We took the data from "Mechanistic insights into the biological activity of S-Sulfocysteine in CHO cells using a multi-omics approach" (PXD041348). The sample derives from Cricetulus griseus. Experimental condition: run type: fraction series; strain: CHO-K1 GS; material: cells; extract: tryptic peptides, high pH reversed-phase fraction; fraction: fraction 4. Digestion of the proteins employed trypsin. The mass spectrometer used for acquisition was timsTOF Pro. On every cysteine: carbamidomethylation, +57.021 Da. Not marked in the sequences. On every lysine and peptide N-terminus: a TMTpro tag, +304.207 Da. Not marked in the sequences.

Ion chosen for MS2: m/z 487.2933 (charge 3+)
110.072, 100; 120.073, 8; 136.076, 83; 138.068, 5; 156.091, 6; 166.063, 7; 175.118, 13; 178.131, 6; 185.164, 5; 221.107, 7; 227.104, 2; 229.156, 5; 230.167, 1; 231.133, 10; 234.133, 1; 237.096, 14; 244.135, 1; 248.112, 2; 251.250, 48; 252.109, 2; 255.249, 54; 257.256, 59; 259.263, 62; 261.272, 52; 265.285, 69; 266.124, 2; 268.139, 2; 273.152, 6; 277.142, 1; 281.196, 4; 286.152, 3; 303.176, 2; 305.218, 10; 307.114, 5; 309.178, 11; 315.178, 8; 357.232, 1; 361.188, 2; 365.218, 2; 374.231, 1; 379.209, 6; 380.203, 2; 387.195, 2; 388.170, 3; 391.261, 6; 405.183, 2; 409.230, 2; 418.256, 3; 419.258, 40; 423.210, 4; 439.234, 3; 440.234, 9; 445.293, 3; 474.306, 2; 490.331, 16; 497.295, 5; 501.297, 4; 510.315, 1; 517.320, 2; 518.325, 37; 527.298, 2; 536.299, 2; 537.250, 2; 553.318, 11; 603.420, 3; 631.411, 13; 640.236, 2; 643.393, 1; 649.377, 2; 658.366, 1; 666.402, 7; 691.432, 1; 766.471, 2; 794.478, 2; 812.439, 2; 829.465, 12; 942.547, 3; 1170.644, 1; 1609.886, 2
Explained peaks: 175.118 is y_1 +R, 303.176 is y_2 +Q, 440.234 is y_3 +H, 553.318 is y_4 +L, 666.402 is y_5 +L, 829.465 is y_6 +Y, 942.547 is y_7 +L, 419.258 is b_1 +N, 518.325 is b_2 +V, 631.411 is b_3 +L, 794.478 is b_4 +Y, 286.152 is y_2-NH3, 423.210 is y_3-NH3, 536.299 is y_4-NH3, 649.377 is y_5-NH3, 812.439 is y_6-NH3, 501.297 is b_2-NH3, 391.261 is a_1, 490.331 is a_2, 603.420 is a_3, 766.471 is a_4, 266.124 is int HQ, 379.209 is int LHQ, 527.298 is int YLLH, 110.072 is Imm-H, 136.076 is Imm-Y
Possible peptides: {"NVLYLLHQR": "secure"}
Elemental formula: C61[13C]7H111N17[15N]2O16; Theoretical neutral mass: 1458.8632 Da; Precursor mass error: -3.5 ppm; Cleavages seen: 8 of 8; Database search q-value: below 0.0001; Neutral mass: 1458.858 Da; Order not shown by the fragments: none